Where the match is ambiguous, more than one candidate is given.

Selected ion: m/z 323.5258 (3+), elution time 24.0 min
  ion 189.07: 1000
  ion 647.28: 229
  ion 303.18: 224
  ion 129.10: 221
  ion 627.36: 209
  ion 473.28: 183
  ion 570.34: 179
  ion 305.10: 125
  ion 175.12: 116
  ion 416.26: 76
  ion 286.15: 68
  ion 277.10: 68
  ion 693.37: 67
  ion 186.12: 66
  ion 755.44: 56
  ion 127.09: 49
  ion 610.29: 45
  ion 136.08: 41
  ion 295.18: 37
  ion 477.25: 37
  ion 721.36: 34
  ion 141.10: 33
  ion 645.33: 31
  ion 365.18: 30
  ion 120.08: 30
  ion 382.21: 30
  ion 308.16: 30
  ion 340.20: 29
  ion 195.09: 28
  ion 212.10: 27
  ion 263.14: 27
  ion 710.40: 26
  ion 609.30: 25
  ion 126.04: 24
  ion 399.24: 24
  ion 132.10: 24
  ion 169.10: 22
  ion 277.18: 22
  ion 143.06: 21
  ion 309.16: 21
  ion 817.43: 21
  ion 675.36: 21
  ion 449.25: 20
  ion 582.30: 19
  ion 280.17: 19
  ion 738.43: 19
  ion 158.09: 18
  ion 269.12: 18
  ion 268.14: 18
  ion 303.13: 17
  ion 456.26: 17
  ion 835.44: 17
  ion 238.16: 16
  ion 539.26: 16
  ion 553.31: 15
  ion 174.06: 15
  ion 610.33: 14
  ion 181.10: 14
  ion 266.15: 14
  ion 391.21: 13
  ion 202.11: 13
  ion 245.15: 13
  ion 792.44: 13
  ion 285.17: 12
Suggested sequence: NVKGPGLQR [0.99]
PTMs: none
Calculated monoisotopic mass: 967.5563 Da
Intensity explained: 33%
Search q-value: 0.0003
Protein: Dynamin-like GTPase OPA1, mitochondrial (OPA1, O60313)
Position in protein: 385-393
Taxon: Homo sapiens
Order taken from the database: N1-K3
Matched peaks:
303.18	y2
627.36	y6
473.28	y4
570.34	y5
175.12	y1
416.26	y3
286.15	y2-NH3
186.12	a2
382.21	b4-NH3
340.20	internal KGPG
212.10	internal GPG
399.24	b4
738.43	y7-NH3
158.09	y1-NH3
456.26	y4-NH3
553.31	b6
610.33	y6-NH3
285.17	y2-H2O

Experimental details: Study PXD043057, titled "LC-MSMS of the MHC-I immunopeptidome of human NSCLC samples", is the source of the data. In terms of species, the sample is from Homo sapiens. Sample details: material: lung tumor tissue; clinical group: non-small cell lung carcinoma; extract: MHC class I immunoprecipitation (W6/32), eluted peptides. No digest: the peptides were measured without adding a protease. The instrument used was orbitrap.